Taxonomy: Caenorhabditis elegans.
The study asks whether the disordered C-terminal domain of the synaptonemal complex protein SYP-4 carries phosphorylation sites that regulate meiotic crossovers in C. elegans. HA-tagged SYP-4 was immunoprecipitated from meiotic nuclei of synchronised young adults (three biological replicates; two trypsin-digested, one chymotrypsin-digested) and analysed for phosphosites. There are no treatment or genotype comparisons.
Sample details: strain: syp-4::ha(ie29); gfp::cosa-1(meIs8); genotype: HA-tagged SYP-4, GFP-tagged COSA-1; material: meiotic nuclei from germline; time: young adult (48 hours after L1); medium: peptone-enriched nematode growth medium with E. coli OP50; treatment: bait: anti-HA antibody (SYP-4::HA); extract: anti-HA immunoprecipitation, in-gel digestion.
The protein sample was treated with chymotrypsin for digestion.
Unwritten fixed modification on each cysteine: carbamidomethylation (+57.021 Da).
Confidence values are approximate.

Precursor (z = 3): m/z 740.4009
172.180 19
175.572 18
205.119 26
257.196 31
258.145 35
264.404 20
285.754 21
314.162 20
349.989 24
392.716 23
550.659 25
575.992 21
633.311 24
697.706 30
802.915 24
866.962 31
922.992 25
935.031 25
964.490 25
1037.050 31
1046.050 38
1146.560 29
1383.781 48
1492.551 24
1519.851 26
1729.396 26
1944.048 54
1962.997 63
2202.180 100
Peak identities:
b2 257.196
y2-H2O 258.145
y5 633.311
y17+++ 697.706
y13++ 802.915
y14++ 866.962
b15++ 922.992
b17++ 1037.050
y17++ 1046.050
y9 1146.560
b16 1944.048
y16 1962.997
First choice: KKTEKKTTQQEKQEEVEK (almost certain)
Mods: none
Elemental formula: C93H163N27O35
Calculated mass: 2218.1805 Da
Precursor mass error: +0.2 ppm
Intensity explained: 46%
Protein: Pinin/SDK/MemA protein domain-containing protein (pnn-1, Q95ZQ5)
Protein positions: 176-193
Peptide ends: one end was not made by the enzyme